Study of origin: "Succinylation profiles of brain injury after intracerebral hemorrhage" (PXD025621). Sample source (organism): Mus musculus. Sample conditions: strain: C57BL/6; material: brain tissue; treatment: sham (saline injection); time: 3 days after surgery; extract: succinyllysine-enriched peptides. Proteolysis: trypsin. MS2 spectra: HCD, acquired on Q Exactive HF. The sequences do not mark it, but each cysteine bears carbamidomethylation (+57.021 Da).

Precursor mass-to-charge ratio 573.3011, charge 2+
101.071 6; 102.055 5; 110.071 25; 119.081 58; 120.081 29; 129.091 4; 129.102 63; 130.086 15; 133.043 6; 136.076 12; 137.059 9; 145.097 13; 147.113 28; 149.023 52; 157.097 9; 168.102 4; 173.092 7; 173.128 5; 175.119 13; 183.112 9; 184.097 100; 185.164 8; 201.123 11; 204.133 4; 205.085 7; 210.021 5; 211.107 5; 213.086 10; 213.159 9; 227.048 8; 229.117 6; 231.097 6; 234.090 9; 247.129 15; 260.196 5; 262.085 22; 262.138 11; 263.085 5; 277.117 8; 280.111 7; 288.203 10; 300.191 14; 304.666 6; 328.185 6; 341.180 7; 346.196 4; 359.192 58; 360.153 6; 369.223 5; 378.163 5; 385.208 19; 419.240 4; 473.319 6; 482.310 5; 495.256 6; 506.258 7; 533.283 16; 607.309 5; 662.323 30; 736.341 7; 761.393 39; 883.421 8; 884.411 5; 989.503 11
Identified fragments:
419.240,y3 +RPF
533.283,y4 +N
662.323,y5 +E
761.393,y6 +V
989.503,y7 +K[+100.0160]
495.256,y7²⁺
157.097,b2 +GV
385.208,b3 +K[+100.0160]
129.102,a2
102.055,immonium E
120.081,immonium F
Sequences that fit:
1. GVK[+100.0160]VENRPF (90%)
Formula: C51H80N14O16
Precursor mass error: -0.0 ppm
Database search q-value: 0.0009
Specificity: one end was not made by the enzyme
Order not shown by the fragments: G1-V2, R7-F9